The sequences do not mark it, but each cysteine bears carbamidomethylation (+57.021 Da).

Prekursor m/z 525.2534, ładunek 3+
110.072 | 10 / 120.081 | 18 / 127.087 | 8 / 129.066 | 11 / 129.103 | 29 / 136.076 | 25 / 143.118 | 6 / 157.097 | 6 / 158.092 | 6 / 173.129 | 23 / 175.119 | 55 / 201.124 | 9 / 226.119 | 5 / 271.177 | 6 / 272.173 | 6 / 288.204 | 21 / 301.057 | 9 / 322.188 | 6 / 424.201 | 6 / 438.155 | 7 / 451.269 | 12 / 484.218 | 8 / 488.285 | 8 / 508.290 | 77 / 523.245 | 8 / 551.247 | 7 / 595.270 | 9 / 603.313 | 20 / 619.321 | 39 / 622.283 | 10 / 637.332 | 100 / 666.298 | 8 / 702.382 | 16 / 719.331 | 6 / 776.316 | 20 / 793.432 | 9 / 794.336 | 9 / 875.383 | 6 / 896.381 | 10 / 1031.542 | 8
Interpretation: GATVELADGVEGYLR with an aluminium ion in place of three protons (+23.958 Da); the site is not settled (highly likely)
Taxon: Enterobacter cloacae
Annotation:
110.072 | 10 "none" / 120.081 | 18 "none" / 127.087 | 8 "none" / 129.066 | 11 "b2" / 129.103 | 29 "int(GV-CO)" / 136.076 | 25 "imm(Y)" / 143.118 | 6 "none" / 157.097 | 6 "int(GV)" / 158.092 | 6 "y1-NH3" / 173.129 | 23 "int(TV-CO)" / 175.119 | 55 "y1" / 201.124 | 9 "int(TV)" / 226.119 | 5 "none" / 271.177 | 6 "y2-NH3" / 272.173 | 6 "none" / 288.204 | 21 "y2" / 301.057 | 9 "none" / 322.188 | 6 "none" / 424.201 | 6 "none" / 438.155 | 7 "none" / 451.269 | 12 "y3" / 484.218 | 8 "none" / 488.285 | 8 "none" / 508.290 | 77 "y4" / 523.245 | 8 "none" / 551.247 | 7 "none" / 595.270 | 9 "b6" / 603.313 | 20 "none" / 619.321 | 39 "y5-H2O" / 622.283 | 10 "none" / 637.332 | 100 "y5" / 666.298 | 8 "none" / 702.382 | 16 "none" / 719.331 | 6 "none" / 776.316 | 20 "none" / 793.432 | 9 "none" / 794.336 | 9 "none" / 875.383 | 6 "none" / 896.381 | 10 "none" / 1031.542 | 8 "none"

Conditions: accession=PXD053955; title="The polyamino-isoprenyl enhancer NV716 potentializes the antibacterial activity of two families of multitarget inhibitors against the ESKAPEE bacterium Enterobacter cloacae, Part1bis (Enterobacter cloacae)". Sample species: Enterobacter cloacae. The protein sample was treated with trypsin for digestion. Acquisition instrument: Q Exactive Plus. These are deconvoluted peaks, so an ion of higher charge, the precursor included, can appear at its 1+ m/z.